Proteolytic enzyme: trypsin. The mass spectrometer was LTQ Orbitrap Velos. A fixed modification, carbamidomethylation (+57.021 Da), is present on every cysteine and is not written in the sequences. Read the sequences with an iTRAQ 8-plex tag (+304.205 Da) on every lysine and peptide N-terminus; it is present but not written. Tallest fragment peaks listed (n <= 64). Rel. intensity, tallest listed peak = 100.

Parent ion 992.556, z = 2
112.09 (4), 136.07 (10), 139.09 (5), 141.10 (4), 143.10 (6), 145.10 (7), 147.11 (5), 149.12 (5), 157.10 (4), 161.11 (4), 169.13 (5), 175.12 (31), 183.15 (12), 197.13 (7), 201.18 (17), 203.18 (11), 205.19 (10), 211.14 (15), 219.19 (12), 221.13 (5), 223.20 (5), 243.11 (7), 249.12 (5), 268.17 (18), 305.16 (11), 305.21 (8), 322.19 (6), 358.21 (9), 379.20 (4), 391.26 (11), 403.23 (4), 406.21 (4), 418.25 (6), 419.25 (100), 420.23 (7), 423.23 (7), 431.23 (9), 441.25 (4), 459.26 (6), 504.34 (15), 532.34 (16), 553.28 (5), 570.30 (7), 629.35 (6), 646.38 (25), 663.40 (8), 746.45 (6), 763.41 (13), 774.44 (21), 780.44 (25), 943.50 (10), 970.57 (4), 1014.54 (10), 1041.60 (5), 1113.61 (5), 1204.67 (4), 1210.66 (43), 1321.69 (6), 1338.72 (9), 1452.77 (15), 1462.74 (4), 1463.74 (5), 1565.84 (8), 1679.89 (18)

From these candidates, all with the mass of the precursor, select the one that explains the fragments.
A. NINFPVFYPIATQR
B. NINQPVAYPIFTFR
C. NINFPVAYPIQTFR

Candidate B: NINQPVAYPIFTFR.

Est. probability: 99%
Annotated peaks:
175.12,y1+ +R
322.19,y2+ +F
423.23,y3+ +T
570.30,y4+ +F
780.44,y6+ +PI
943.50,y7+ +Y
1014.54,y8+ +A
1113.61,y9+ +V
1210.66,y10+ +P
1338.72,y11+ +Q
1452.77,y12+ +N
1565.84,y13+ +I
419.25,b1+ +N
532.34,b2+ +I
646.38,b3+ +N
774.44,b4+ +Q
970.57,b6+ +PV
1041.60,b7+ +A
1204.67,b8+ +Y
305.16,y2-NH3+
406.21,y3-NH3+
553.28,y4-NH3+
763.41,y6-NH3+
1321.69,y11-NH3+
629.35,b3-NH3+
391.26,a1+
504.34,a2+
746.45,a4+
169.13,int PV-CO
183.15,int PI-CO
197.13,int PV
211.14,int PI
221.13,int FT-CO
243.11,int NQ
249.12,int FT
268.17,int PVA
358.21,int PIF
431.23,int PVAY
459.26,int PIFT
112.09,Imm-R-NH3
136.07,Imm-Y